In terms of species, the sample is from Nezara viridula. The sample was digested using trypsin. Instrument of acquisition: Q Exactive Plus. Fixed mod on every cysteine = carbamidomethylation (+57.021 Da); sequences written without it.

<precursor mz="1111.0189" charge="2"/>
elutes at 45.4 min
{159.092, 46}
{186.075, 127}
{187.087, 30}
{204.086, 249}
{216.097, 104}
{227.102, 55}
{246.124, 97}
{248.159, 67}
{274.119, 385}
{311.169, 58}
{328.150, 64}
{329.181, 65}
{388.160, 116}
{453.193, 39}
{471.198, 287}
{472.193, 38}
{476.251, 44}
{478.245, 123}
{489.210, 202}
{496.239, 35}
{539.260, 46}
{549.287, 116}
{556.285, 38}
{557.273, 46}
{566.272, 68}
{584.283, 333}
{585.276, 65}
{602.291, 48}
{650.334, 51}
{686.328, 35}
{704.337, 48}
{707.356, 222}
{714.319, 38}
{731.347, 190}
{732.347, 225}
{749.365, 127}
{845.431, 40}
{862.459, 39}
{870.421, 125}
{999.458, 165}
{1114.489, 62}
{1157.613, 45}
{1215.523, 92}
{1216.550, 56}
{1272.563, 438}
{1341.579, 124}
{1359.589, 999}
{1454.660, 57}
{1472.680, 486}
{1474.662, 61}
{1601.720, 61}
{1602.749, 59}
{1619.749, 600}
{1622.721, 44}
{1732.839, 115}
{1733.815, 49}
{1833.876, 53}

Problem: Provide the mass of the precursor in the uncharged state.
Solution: 2220.023 Da, calculated as (m/z − 1.00728) × 2.

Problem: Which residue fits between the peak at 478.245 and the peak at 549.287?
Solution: That is a gap of 71.042, so it matches alanine (A) (residue mass 71.037).

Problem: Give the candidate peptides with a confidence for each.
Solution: SWNTLFISGTDEYGTATETK (99%)

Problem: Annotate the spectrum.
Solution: imm W 159.092 | internal NT 216.097 | a2 246.124 | y2 248.159 | b2 274.119 | internal NTL-18 311.169 | internal NTL 329.181 | b3 388.160 | b4-18 471.198 | internal NTLF 476.251 | y4 478.245 | b4 489.210 | y5 549.287 | b5-18 584.283 | b5-17 585.276 | b5 602.291 | y6 650.334 | y7 707.356 | b6-18 731.347 | b6-17 732.347 | b6 749.365 | b7-17 845.431 | b7 862.459 | y8 870.421 | y9 999.458 | y10 1114.489 | y11 1215.523 | y12 1272.563 | y13-18 1341.579 | y13 1359.589 | y14-18 1454.660 | y14 1472.680 | y15-18 1601.720 | y15-17 1602.749 | y15 1619.749 | y16 1732.839 | y17 1833.876